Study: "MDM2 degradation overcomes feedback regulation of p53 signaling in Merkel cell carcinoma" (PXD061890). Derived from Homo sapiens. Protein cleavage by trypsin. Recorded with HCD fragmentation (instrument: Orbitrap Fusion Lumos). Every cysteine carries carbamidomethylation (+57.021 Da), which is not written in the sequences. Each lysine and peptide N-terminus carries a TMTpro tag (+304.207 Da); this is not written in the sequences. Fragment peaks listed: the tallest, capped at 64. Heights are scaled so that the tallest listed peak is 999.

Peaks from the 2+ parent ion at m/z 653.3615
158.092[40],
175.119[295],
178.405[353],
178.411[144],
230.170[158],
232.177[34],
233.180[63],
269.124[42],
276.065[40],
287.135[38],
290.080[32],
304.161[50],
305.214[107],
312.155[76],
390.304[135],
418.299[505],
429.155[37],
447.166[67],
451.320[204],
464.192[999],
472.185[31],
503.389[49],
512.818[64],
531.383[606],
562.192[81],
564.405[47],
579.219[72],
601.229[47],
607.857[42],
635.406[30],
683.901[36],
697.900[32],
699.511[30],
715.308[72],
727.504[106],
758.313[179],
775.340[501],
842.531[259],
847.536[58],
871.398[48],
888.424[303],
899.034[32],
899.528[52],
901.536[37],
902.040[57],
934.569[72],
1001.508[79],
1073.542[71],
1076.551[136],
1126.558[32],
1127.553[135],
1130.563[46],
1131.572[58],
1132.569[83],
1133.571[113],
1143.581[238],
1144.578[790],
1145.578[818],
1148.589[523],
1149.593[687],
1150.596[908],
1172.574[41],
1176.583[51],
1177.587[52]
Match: LLPVDCER
Match confidence: very strong
Competing matches: none in contention
PTMs: only the fixed ones | Precursor error: +0.1 ppm | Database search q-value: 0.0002 | Protein match: LEM domain-containing protein 2 (LEMD2, Q8NC56) | Protein positions: 248-255 | Observed mass: 1304.708 Da | Order not fixed by the main ion series: P3-V4
Fragment ions:
* 158.092 = y(1)-NH3
* 175.119 = y(1)
* 287.135 = y(2)-NH3
* 304.161 = y(2)
* 305.214 = intact tag
* 312.155 = internal PVD
* 390.304 = a(1)
* 418.299 = b(1)
* 447.166 = y(3)-NH3
* 464.192 = y(3)
* 472.185 = internal PVDC
* 503.389 = a(2)
* 531.383 = b(2)
* 562.192 = y(4)-NH3
* 579.219 = y(4)
* 601.229 = internal PVDCE
* 699.511 = a(4)
* 727.504 = b(4)
* 758.313 = y(6)-NH3
* 775.340 = y(6)
* 842.531 = b(5)
* 871.398 = y(7)-NH3
* 888.424 = y(7)